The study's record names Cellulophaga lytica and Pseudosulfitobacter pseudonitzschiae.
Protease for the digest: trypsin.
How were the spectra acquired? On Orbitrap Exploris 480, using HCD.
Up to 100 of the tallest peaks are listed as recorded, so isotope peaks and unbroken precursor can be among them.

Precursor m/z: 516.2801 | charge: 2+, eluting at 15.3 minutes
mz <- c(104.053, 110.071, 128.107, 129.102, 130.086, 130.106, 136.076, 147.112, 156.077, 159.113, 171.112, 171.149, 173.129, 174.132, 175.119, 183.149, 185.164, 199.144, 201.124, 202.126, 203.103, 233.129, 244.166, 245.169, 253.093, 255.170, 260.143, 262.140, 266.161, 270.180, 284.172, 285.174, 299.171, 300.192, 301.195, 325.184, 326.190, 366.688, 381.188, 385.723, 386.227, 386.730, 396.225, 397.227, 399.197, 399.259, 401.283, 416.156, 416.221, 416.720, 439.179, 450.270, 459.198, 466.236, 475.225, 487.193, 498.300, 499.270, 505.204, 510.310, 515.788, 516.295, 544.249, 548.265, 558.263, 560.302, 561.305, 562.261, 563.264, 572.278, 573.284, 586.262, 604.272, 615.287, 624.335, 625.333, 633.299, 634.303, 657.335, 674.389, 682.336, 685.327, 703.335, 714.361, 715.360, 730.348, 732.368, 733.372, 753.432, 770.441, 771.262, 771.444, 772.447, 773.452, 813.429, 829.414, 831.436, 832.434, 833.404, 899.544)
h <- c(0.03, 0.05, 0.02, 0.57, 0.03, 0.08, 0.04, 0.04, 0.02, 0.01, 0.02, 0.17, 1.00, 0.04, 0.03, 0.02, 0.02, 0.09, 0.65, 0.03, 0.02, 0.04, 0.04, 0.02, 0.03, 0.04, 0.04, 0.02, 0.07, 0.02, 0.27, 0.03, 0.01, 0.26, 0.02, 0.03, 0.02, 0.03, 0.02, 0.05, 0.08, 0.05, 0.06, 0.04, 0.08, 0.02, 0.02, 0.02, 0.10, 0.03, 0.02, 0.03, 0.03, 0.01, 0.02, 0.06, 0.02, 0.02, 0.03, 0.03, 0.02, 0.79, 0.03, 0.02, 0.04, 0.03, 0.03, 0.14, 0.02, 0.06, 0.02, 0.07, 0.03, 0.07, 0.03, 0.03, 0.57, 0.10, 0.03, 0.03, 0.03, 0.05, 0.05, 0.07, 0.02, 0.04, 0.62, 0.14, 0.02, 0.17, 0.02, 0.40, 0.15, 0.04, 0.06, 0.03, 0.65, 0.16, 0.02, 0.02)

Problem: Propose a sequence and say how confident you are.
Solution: SIVVAYDHK - secure, 99%

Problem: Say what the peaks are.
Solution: 147.112 y1, 284.172 y2, 399.197 y3, 562.261 y4, 633.299 y5, 732.368 y6, 366.688 y6++, 831.436 y7, 416.221 y7++, 201.124 b2, 300.192 b3, 399.259 b4, 129.102 y1-H2O, 130.086 y1-NH3, 266.161 y2-H2O, 381.188 y3-H2O, 544.249 y4-H2O, 615.287 y5-H2O, 714.361 y6-H2O, 813.429 y7-H2O, 173.129 a2, 171.112 int. VA, 171.149 int. VV-CO, 199.144 int. VV, 253.093 int. DH, 270.180 int. VVA, 416.156 int. YDH, 487.193 int. AYDH, 110.071 immonium H, 136.076 immonium Y, 130.106 y1-H2O isotope, 174.132 a2 isotope, 202.126 b2 isotope, 285.174 y2 isotope, 301.195 b3 isotope, 416.720 y7++ isotope, 563.264 y4 isotope, 634.303 y5 isotope, 715.360 y6-H2O isotope, 733.372 y6 isotope, 832.434 y7 isotope

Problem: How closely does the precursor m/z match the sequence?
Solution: The theoretical value, m/z 516.2796, yields a relative error of +0.9 ppm.